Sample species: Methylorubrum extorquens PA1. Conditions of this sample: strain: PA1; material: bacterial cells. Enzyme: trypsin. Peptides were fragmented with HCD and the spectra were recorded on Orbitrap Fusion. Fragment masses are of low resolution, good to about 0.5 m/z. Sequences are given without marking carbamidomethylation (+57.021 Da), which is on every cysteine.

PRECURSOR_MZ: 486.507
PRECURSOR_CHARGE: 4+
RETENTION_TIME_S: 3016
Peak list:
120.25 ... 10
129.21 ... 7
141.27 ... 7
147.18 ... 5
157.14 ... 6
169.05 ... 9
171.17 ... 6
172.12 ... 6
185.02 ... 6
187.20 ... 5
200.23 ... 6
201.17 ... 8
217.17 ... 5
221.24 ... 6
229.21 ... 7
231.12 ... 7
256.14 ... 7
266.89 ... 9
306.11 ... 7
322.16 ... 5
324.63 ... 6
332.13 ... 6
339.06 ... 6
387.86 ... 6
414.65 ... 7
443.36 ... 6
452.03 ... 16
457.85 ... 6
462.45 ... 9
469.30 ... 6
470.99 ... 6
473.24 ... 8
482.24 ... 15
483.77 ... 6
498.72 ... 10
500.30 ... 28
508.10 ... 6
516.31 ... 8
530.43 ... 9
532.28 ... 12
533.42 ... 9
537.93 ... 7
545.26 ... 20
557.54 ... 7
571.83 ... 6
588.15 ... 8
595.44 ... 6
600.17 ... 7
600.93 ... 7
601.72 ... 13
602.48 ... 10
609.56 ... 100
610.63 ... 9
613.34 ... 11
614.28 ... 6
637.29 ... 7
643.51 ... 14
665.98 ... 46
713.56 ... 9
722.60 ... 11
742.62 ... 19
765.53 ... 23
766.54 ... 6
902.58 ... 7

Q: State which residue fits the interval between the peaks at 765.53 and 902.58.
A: The spacing comes out at 137.05. That corresponds to histidine (H), residue mass 137.06.

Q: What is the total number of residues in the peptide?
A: Residue count: 17.

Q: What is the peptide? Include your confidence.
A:
1. MLSPAILGEEHYEVARK, 99%

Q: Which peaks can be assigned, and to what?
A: y10^2+ at 609.56 | y11^2+ at 665.98 | b5 at 500.30 | y6 at 765.53 | y7^2+ at 452.03 | b6 at 613.34 | y12^2+ at 722.60 | y12-18^2+ at 713.56 | y4 at 473.24 | y8^2+ at 516.31 | y7 at 902.58 | y6 isotope at 766.54 | b6-18 at 595.44 | b3 at 332.13 | a2 at 217.17 | y1 at 147.18

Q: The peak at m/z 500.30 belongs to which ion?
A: The peak at m/z 500.30 comes from b5, that is, the first 5 residues (MLSPA), charge 1+.

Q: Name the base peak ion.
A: Ion y10^2+ is the peak at m/z 609.56: the last 10 residues (GEEHYEVARK), charge 2+.